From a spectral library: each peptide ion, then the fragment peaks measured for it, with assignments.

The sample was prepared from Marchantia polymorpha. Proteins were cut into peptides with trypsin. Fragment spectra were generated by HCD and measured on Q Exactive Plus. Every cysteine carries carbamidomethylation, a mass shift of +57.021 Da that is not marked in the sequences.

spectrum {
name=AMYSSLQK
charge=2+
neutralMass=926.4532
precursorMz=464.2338
m/e, RelativeIntensity, Ion
101.071, 44, immonium Q
102.055, 20, 
104.053, 70, immonium M
110.072, 15, 
120.081, 39, 
127.087, 1000, 
128.082, 14, 
129.102, 91, y1-18
130.086, 34, y1-17
136.075, 379, immonium Y
143.118, 76, 
147.113, 66, y1
152.070, 20, 
155.081, 30, 
171.113, 17, 
173.128, 36, int SL-28
175.090, 810, a2
175.119, 31, 
186.058, 29, 
201.123, 31, int SL
203.084, 224, b2
222.094, 13, 
223.108, 35, int YS-28
239.150, 24, 
240.134, 35, 
242.150, 41, int LQ
251.101, 37, int YS
257.160, 85, y2-18
258.144, 116, y2-17
267.117, 57, int MY-28
270.145, 34, int SSL-18
275.171, 140, y2
288.154, 16, int SSL
295.111, 13, int MY
320.123, 92, int YSS-18
329.181, 37, int SLQ
338.134, 37, int YSS
359.028, 20, 
361.026, 80, 
363.195, 27, y6(2+)
388.257, 42, y3
405.214, 23, 
416.212, 30, int SSLQ
423.224, 27, 
428.715, 18, y7(2+)
430.229, 16, 
431.087, 54, 
433.209, 42, 
440.228, 13, 
448.233, 14, 
451.220, 26, int YSSL
468.245, 23, 
475.287, 124, y4
494.227, 28, 
544.312, 15, y5-18
561.267, 18, 
562.231, 16, 
562.319, 340, y5
579.275, 29, 
707.370, 47, y6-18
708.360, 39, y6-17
725.381, 745, y6
756.332, 44, 
856.417, 47, y7
}
Probability correct: 0.99

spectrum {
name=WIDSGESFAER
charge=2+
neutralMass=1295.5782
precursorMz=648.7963
m/e, RelativeIntensity, Ion
101.071, 107, 
120.081, 180, immonium F
129.102, 245, 
130.065, 131, 
130.086, 130, 
136.075, 359, 
138.054, 147, 
143.117, 94, 
147.112, 226, 
159.091, 329, immonium W
159.112, 107, 
170.059, 146, 
171.113, 83, 
175.119, 266, y1
183.112, 100, 
187.071, 99, 
187.087, 86, 
187.107, 153, 
187.143, 977, 
189.087, 95, 
200.140, 131, 
201.123, 144, 
207.112, 149, 
215.138, 372, 
217.081, 204, 
219.079, 81, 
219.149, 103, 
229.117, 159, 
233.130, 131, 
235.108, 231, 
245.076, 102, 
255.149, 300, 
261.125, 106, 
272.174, 792, a2
283.142, 121, 
286.173, 98, 
316.115, 88, 
344.144, 187, 
350.133, 147, 
398.173, 103, 
415.182, 185, 
421.174, 108, 
444.292, 121, 
486.222, 100, 
509.254, 92, 
550.230, 91, 
609.295, 146, y5
747.393, 88, 
748.393, 152, 
784.347, 88, 
795.358, 162, y7
810.388, 154, 
862.412, 243, 
863.425, 262, 
882.393, 310, y8
946.464, 104, 
997.417, 1000, y9
1010.486, 142, 
1017.493, 210, 
1037.490, 130, 
1051.458, 90, 
1081.501, 338, 
1082.486, 219, 
1110.505, 202, y10
}
Probability correct: 0.99